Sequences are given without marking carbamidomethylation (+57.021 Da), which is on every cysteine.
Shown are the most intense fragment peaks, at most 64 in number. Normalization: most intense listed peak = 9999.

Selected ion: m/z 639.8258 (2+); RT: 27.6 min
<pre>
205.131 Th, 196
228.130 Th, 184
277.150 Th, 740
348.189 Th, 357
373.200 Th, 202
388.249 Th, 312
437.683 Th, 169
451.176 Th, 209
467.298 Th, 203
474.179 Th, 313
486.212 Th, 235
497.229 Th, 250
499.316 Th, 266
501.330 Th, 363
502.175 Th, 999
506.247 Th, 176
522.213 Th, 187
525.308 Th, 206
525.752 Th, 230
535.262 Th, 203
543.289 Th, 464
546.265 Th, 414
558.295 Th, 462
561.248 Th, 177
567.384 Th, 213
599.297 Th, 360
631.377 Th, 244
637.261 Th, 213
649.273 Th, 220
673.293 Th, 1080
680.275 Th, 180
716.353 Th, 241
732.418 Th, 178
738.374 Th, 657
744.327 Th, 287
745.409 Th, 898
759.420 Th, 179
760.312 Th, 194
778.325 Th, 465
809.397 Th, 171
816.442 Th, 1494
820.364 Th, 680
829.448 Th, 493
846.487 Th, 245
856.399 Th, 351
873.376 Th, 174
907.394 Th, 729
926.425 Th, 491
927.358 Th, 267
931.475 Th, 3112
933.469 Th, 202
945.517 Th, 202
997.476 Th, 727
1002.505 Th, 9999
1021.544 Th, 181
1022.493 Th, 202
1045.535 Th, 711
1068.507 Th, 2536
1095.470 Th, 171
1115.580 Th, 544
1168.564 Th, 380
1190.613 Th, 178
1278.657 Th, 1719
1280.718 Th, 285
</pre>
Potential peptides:
#1 YLADADELQIK | near certain, 99%
Modifications: none
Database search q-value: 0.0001
From protein: Glutamate synthase [NADH] (PDIGIT_LOCUS4190, A0A9W4UBD5)
Taxon: Periconia digitata
Peptide ends: one end was not made by the enzyme
Stretches of unproven order: Q9-K11
Identified fragments:
<pre>
205.131 Th, 196 none
228.130 Th, 184 none
277.150 Th, 740 b2
348.189 Th, 357 b3
373.200 Th, 202 y6^2+
388.249 Th, 312 y3
437.683 Th, 169 none
451.176 Th, 209 none
467.298 Th, 203 none
474.179 Th, 313 none
486.212 Th, 235 internal DELQ
497.229 Th, 250 none
499.316 Th, 266 none
501.330 Th, 363 y4
502.175 Th, 999 none
506.247 Th, 176 none
522.213 Th, 187 none
525.308 Th, 206 none
525.752 Th, 230 none
535.262 Th, 203 none
543.289 Th, 464 none
546.265 Th, 414 none
558.295 Th, 462 y10^2+
561.248 Th, 177 none
567.384 Th, 213 none
599.297 Th, 360 none
631.377 Th, 244 none
637.261 Th, 213 none
649.273 Th, 220 b6
673.293 Th, 1080 none
680.275 Th, 180 none
716.353 Th, 241 none
732.418 Th, 178 none
738.374 Th, 657 none
744.327 Th, 287 none
745.409 Th, 898 y6
759.420 Th, 179 none
760.312 Th, 194 b7-18
778.325 Th, 465 b7
809.397 Th, 171 none
816.442 Th, 1494 y7
820.364 Th, 680 none
829.448 Th, 493 none
846.487 Th, 245 none
856.399 Th, 351 none
873.376 Th, 174 b8-18
907.394 Th, 729 none
926.425 Th, 491 none
927.358 Th, 267 none
931.475 Th, 3112 y8
933.469 Th, 202 none
945.517 Th, 202 none
997.476 Th, 727 none
1002.505 Th, 9999 y9
1021.544 Th, 181 none
1022.493 Th, 202 none
1045.535 Th, 711 none
1068.507 Th, 2536 none
1095.470 Th, 171 none
1115.580 Th, 544 y10
1168.564 Th, 380 none
1190.613 Th, 178 none
1278.657 Th, 1719 none
1280.718 Th, 285 none
</pre>

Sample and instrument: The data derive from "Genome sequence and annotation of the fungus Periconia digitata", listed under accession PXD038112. Organism(s): Periconia digitata. The digestion used trypsin. Run on timsTOF Pro.